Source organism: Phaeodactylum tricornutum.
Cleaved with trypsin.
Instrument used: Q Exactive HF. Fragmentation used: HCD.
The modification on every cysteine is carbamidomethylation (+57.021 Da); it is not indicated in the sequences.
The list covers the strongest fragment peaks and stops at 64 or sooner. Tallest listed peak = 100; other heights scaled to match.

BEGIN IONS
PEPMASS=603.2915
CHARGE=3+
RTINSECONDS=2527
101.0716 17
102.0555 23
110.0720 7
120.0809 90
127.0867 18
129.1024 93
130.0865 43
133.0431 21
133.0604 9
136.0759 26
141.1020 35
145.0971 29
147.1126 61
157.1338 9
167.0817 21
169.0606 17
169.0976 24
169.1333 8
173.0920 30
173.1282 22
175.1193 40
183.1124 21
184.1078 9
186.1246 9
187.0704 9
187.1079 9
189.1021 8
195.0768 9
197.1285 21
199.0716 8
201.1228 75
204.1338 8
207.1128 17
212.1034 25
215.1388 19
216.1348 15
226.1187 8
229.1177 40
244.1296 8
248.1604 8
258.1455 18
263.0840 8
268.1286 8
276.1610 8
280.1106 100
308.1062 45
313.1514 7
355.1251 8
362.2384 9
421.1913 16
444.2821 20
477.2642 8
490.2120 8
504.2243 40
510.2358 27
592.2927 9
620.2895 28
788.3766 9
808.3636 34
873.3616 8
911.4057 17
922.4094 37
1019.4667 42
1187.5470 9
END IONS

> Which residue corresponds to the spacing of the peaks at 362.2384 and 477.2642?
Gap: 115.0258 | Match: aspartate (D) | Residue mass: 115.0269

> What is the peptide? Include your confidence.
1. CFITVPAPNSEDDSKK	0.99

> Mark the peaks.
ion	m/z
a2+	280.1106
y1-H2O+	129.1024
imm. F	120.0809
y1+	147.1126
b2+	308.1062
y1-NH3+	130.0865
y9+	1019.4667
b4-H2O+	504.2243
y8+	922.4094
y7+	808.3636
y9++	510.2358
imm. E	102.0555
a1+	133.0431
b3+	421.1913
y5+	592.2927
y3+	362.2384
y11+	1187.5470
y4+	477.2642

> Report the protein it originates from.
Uncharacterized protein (PTTT1_LOCUS28389, A0A8J9SP38), residues 74 to 89.

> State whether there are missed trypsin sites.
1, C-terminal to K15.

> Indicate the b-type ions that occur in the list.
b2 and b3.

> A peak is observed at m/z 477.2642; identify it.
m/z 477.2642 is assigned as y4+, that is, the last 4 residues (DSKK), charge 1+.